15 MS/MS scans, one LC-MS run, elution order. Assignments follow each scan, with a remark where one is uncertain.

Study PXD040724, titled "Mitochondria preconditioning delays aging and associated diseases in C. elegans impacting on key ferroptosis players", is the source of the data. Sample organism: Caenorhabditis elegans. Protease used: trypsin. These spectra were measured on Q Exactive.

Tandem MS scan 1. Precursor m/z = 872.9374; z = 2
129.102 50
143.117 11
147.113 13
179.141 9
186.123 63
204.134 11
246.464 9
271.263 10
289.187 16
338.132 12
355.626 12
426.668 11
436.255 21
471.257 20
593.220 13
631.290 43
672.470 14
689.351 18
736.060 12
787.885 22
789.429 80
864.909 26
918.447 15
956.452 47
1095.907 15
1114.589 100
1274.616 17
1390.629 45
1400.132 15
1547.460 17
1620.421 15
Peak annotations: 1114.589 is y11 | 789.429 is y8 | 186.123 is int(GK) | 129.102 is y1-H2O | 956.452 is b9 | 631.290 is b6 | 787.885 is y15 2+ | 436.255 is y4 | 471.257 is b5 | 1274.616 is y12 | 289.187 is y3 | 147.113 is y1 | 143.117 is a2
Peptide matches: {"AVGKDC[+57.0215]PVEPNAAFAAK": "90%"}

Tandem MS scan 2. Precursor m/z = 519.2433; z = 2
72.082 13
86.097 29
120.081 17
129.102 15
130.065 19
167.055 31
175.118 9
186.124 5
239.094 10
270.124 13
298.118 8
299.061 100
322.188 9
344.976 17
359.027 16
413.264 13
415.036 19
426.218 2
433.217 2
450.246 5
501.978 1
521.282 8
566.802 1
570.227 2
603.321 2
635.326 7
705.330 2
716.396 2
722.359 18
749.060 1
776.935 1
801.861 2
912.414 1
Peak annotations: 722.359 is y6 | 120.081 is imm F | 322.188 is y2 | 175.118 is y1 | 521.282 is y4 | 298.118 is b2-H2O | 635.326 is y5 | 450.246 is y3 | 705.330 is y6-NH3 | 570.227 is b5-H2O | 433.217 is y3-NH3
Peptide matches: {"EWSNAQFR": "99%"}

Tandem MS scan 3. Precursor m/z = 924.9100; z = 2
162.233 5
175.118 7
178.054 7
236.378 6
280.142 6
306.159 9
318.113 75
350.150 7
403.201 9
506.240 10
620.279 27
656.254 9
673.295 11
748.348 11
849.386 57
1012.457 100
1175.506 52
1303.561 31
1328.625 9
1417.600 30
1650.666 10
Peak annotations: 1012.457 is y8 | 318.113 is b3 | 849.386 is y7 | 1175.506 is y9 | 1303.561 is y10 | 1417.600 is y11 | 620.279 is y5 | 748.348 is y6 | 673.295 is b6 | 506.240 is y4 | 306.159 is y2 | 175.118 is y1
Peptide matches: {"MADLNQYYTQNAEMR picked at isotope +1": "90%"}

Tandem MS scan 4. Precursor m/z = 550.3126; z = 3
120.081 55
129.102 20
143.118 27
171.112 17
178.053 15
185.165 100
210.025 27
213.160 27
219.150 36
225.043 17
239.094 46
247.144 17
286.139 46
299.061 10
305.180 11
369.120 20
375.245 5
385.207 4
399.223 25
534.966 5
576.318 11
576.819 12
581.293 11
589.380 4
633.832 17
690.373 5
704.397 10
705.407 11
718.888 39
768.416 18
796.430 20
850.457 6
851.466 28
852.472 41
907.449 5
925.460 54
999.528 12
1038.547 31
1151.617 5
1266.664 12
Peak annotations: 185.165 is a2 | 120.081 is imm F | 925.460 is y8 | 286.139 is int(GID) | 718.888 is y13 2+ | 1038.547 is y9 | 213.160 is b2 | 143.118 is int(GI-CO) | 399.223 is int(GIDL) | 129.102 is y1-H2O | 796.430 is y7 | 768.416 is y14 2+ | 171.112 is int(GI) | 633.832 is y11 2+ | 1266.664 is y11 | 576.819 is y10 2+ 13C | 576.318 is y10 2+ | 581.293 is y5 | 305.180 is y3 | 690.373 is y12 2+ | 907.449 is y8-H2O | 1151.617 is y10 | 385.207 is int(VGID)
Peptide matches: {"IVGIDLIESKFESAK": "99%"}

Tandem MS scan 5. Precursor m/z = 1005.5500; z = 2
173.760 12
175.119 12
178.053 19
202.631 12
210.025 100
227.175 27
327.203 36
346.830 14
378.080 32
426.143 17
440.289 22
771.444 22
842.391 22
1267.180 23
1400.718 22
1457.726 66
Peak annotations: 1457.726 is y14 | 327.203 is int(LAAA) | 227.175 is b2 | 771.444 is y7 | 1400.718 is y13 | 440.289 is b5 | 175.119 is y1
Peptide matches: {"LLAAAIGADDIQSGLLNQAR": "90%"}

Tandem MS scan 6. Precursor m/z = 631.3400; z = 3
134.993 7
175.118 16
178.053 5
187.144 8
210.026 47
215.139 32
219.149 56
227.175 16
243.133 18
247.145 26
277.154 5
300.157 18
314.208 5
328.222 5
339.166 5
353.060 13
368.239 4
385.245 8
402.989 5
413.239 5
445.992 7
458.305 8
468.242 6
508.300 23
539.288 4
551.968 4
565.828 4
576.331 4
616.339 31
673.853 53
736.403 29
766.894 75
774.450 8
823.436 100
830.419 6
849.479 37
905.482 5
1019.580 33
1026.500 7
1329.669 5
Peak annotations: 823.436 is y14 2+ | 766.894 is y13 2+ | 219.149 is a2 | 673.853 is y12 2+ | 616.339 is y11 2+ | 247.145 is b2 | 508.300 is y9 2+ | 175.118 is y1 | 1329.669 is y12-NH3
Peptide matches: {"FVLWDTDLSVANSLRR": "90%"}
Probably mixed in: LEGLLYDLAVR, 2+, precursor 631.36. Ions: 243.133 is b2 | 300.157 is b3 | 413.239 is b4 | 458.305 is y4 | 849.479 is y7

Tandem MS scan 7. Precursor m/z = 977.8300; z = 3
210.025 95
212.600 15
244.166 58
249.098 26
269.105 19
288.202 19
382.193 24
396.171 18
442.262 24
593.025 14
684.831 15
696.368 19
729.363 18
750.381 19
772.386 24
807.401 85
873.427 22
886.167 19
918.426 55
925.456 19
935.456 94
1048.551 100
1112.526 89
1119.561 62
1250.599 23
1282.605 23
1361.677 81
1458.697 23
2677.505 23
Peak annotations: 1048.551 is y10 | 935.456 is y9 | 807.401 is y8 | 1361.677 is y13 | 1119.561 is y11 | 244.166 is y2 | 918.426 is y9-NH3 | 772.386 is b6 | 382.193 is b3 | 1282.605 is b11-NH3 | 873.427 is b7 | 750.381 is y7 | 269.105 is b2 | 729.363 is b13 2+ | 684.831 is b12-H2O 2+
Peptide matches: {"MHLYNLTLQGQSAINQAIQGNFSGTPK": "90%"}

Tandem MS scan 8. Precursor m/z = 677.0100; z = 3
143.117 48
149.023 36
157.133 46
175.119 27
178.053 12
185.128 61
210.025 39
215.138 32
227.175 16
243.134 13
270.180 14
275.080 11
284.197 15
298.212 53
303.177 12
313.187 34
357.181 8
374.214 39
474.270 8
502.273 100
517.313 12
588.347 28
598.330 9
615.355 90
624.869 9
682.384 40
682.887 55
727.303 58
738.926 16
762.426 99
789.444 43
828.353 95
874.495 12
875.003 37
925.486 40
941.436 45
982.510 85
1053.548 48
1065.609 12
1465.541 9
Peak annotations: 502.273 is y4 | 762.426 is y6 | 615.355 is y5 | 982.510 is y8 | 185.128 is b2 | 1053.548 is y9 | 157.133 is a2 | 925.486 is y7 | 374.214 is y3 | 313.187 is b3 | 175.119 is y1 | 303.177 is y2 | 598.330 is y5-NH3
Peptide matches: {"ALQLDYNSAAGYFLQAQR": "99%"}

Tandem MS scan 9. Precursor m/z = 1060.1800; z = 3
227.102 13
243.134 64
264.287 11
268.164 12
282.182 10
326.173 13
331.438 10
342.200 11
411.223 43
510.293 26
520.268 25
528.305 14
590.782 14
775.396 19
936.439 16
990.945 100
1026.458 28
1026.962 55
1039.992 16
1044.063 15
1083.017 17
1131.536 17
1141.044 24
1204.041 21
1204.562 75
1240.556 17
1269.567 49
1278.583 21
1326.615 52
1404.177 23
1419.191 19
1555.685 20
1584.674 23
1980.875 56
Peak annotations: 990.945 is y17 2+ | 243.134 is b2 | 1980.875 is y17 | 1026.962 is y18 2+ 13C | 1269.567 is y23 2+ | 411.223 is b4-H2O | 1026.458 is y18 2+ | 510.293 is b5-H2O | 520.268 is y4 | 1584.674 is y13 | 1204.041 is y22 2+ | 1419.191 is y26 2+ | 1083.017 is y19 2+ | 1131.536 is y20-NH3 2+ | 528.305 is b5 | 227.102 is int(PE) | 342.200 is b3 | 282.182 is int(LAP)
Peptide matches: {"IEVSVLMGANLAPEVANDNFC[+57.0215]EATIGC[+57.0215]KR": "90%"}

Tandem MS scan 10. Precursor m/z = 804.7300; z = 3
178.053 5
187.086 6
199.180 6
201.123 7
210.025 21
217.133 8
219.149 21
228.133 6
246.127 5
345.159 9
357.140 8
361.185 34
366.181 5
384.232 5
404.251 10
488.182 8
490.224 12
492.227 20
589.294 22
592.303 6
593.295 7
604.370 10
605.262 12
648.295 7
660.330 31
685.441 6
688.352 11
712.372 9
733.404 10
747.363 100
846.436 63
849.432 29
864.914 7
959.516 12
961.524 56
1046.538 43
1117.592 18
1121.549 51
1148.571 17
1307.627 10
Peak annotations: 961.524 is y9 | 1121.549 is y10 | 361.185 is b3 | 219.149 is a2 | 492.227 is b4 | 733.404 is y7 | 404.251 is y4 | 604.370 is y6 | 1307.627 is y11 | 345.159 is int(VNM)
Peptide matches: {"FVNMVINDATWC[+57.0215]IDESLSGLK": "90%"}

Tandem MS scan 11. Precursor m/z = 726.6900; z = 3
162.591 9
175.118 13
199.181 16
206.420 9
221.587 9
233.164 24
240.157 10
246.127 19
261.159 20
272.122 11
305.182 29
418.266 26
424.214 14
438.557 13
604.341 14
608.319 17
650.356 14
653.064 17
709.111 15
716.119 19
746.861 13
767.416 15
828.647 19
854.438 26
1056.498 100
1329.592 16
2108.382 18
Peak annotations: 1056.498 is y9 | 305.182 is y3 | 418.266 is y4 | 854.438 is y7 | 233.164 is a2 | 261.159 is b2 | 767.416 is y6 | 604.341 is y5 | 272.122 is int(GVD)
Peptide matches: {"FLAGVDFVC[+57.0215]ISDSYWLGTK": "90%"}

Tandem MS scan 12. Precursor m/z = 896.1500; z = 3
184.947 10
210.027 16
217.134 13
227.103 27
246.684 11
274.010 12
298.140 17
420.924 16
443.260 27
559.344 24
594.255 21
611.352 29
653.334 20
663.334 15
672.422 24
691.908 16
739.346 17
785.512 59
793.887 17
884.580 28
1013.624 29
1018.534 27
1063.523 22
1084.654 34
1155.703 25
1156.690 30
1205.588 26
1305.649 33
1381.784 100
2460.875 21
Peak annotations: 1381.784 is y13 | 785.512 is y7 | 1084.654 is y10 | 1305.649 is b12 | 1013.624 is y9 | 611.352 is b6 | 884.580 is y8 | 227.103 is int(PE) | 1018.534 is b9 | 443.260 is b4 | 1155.703 is y11 | 559.344 is y5 | 672.422 is y6 | 594.255 is int(PFYAD) | 653.334 is b12 2+ | 298.140 is int(PEA)
Peptide matches: {"NKLSPAPFYADTPEAAEVLLADLLK": "90%"}

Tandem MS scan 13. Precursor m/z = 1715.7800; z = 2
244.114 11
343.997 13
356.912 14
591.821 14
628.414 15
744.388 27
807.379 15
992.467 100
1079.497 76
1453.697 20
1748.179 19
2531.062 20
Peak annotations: 992.467 is y9 | 1079.497 is y10 | 1453.697 is y13
Peptide matches: {"TQYTNTGIDAYEWMFGVNFISPGGYDENLK": "60%"}

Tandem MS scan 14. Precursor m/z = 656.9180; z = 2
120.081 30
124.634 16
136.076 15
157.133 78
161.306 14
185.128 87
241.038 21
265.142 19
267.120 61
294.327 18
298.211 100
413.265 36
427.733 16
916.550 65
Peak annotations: 298.211 is b3 | 185.128 is b2 | 157.133 is a2 | 916.550 is y8
Peptide matches: {"AILVGLIEIMLK": "90%"}

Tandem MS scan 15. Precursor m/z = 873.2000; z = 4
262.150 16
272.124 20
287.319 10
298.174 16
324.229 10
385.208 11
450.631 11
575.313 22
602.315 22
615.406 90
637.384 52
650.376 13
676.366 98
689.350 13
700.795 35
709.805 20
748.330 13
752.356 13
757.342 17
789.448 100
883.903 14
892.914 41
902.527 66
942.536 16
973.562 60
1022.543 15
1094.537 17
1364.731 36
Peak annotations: 789.448 is y7 | 676.366 is y6 | 902.527 is y8 | 973.562 is y9 | 892.914 is b16-H2O 2+ | 1364.731 is y12 | 700.795 is b12-H2O 2+ | 602.315 is int(PLIYD) | 575.313 is b5 | 709.805 is b12 2+ | 757.342 is b13-H2O 2+ | 298.174 is int(SPL) | 262.150 is y2 | 324.229 is int(PLI)
Peptide matches: {"QTFVVHNTC[+57.0215]EDSLLASPLIYDLAILTELASR": "90%"}